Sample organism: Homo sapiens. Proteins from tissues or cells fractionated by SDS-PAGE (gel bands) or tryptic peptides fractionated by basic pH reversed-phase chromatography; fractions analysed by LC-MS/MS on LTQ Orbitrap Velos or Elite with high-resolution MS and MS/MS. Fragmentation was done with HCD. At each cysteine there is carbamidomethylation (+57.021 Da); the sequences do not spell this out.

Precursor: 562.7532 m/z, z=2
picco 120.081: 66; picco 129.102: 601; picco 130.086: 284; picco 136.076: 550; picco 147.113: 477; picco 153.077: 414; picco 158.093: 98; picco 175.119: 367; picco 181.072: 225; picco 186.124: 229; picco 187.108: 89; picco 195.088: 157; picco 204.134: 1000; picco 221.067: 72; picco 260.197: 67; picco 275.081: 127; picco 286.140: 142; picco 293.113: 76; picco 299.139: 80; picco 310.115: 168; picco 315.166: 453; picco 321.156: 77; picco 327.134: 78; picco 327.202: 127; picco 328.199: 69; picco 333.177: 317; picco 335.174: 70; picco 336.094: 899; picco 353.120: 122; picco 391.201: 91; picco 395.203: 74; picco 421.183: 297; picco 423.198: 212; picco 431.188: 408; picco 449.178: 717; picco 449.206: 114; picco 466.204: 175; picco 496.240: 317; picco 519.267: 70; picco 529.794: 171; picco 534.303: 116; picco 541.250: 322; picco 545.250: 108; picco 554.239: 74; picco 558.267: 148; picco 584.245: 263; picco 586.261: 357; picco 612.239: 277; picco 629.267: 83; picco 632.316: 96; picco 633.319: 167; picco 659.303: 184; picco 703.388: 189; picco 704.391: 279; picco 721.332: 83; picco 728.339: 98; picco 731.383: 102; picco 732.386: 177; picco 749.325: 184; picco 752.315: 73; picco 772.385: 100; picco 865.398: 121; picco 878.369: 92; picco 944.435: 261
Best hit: [+43.0058]-HGDLYYEGK (firm, 99%)
Modified residues: carbamylation on the N-terminus
Precursor error: -1.4 ppm
Explained intensity: 44%
Cleavages seen: 7 of 8
Organism: Homo sapiens
Assigned peaks: {"y1": 147.11, "y2": 204.13, "y3": 333.18, "y4": 496.24, "y5": 659.30, "y6": 772.39, "y8": 944.44, "b1": 181.07, "b3": 353.12, "b4": 466.20, "b5": 629.27, "y1-H2O": 129.10, "y1-NH3": 130.09, "y2-H2O": 186.12, "y2-NH3": 187.11, "y3-H2O": 315.17, "a1": 153.08, "precursor-NH3(2+)": 554.24, "int(GDL)": 286.14, "int(GDLY)": 449.21, "immonium Y": 136.08}